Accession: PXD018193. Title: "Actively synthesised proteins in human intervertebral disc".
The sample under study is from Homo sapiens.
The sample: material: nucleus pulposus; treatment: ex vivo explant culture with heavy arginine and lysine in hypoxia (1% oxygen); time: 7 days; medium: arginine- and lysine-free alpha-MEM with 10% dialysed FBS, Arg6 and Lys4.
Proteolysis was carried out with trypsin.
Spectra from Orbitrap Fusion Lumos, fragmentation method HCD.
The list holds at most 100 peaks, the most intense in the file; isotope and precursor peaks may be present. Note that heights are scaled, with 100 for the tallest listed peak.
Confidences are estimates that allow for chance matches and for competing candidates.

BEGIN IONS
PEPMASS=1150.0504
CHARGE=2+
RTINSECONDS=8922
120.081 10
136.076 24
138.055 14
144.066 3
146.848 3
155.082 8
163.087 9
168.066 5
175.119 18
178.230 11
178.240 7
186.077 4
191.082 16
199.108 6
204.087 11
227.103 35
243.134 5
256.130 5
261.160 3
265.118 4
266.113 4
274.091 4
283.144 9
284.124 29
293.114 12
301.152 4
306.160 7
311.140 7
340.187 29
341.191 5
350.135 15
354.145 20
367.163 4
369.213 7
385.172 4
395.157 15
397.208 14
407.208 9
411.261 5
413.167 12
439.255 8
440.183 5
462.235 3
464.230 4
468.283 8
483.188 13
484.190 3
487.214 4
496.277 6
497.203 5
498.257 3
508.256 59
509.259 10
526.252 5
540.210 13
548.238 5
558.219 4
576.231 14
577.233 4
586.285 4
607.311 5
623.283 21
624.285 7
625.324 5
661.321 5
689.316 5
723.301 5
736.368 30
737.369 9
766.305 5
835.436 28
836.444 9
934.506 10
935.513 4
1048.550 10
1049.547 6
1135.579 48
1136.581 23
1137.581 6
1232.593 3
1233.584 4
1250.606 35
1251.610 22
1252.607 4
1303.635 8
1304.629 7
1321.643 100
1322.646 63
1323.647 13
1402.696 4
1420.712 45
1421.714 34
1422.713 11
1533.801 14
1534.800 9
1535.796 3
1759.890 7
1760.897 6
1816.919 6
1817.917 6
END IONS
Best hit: [+43.0058]-FYEGPELVADSNVVLDTTMR (very likely, 90%)
PTMs: carbamylation on the N-terminus
Calculated monoisotopic mass: 2298.0838 Da
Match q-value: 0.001
Species: Homo sapiens
Interpreted peaks: 120.081: immonium F, 136.076: immonium Y, 155.082: internal GP, 163.087: a1, 175.119: y1, 191.082: b1, 199.108: internal PE-CO, 227.103: internal PE, 243.134: internal EL, 265.118: internal YE-CO, 266.113: internal EGP-H2O, 284.124: internal EGP, 293.114: internal YE, 301.152: internal SNV, 306.160: y2, 340.187: internal PEL, 341.191: internal PEL iso1, 350.135: internal YEG, 354.145: b2, 397.208: internal GPEL, 407.208: y3, 413.167: internal EGPE, 439.255: internal PELV, 483.188: b3, 484.190: b3 iso1, 508.256: y4, 509.259: y4 iso1, 540.210: b4, 623.283: y5, 624.285: y5 iso1, 625.324: internal PELVAD, 661.321: y12^2, 736.368: y6, 737.369: y6 iso1, 766.305: b6, 835.436: y7, 836.444: y7 iso1, 934.506: y8, 935.513: y8 iso1, 1048.550: y9, 1049.547: y9 iso1, 1135.579: y10, 1136.581: y10 iso1, 1137.581: y10 iso2, 1232.593: y11-H2O, 1233.584: y11-NH3, 1250.606: y11, 1251.610: y11 iso1, 1252.607: y11 iso2, 1303.635: y12-H2O, 1304.629: y12-H2O iso1, 1321.643: y12, 1322.646: y12 iso1, 1323.647: y12 iso2, 1402.696: y13-H2O, 1420.712: y13, 1421.714: y13 iso1, 1422.713: y13 iso2, 1533.801: y14, 1534.800: y14 iso1, 1535.796: y14 iso2, 1759.890: y16, 1760.897: y16 iso1, 1816.919: y17, 1817.917: y17 iso1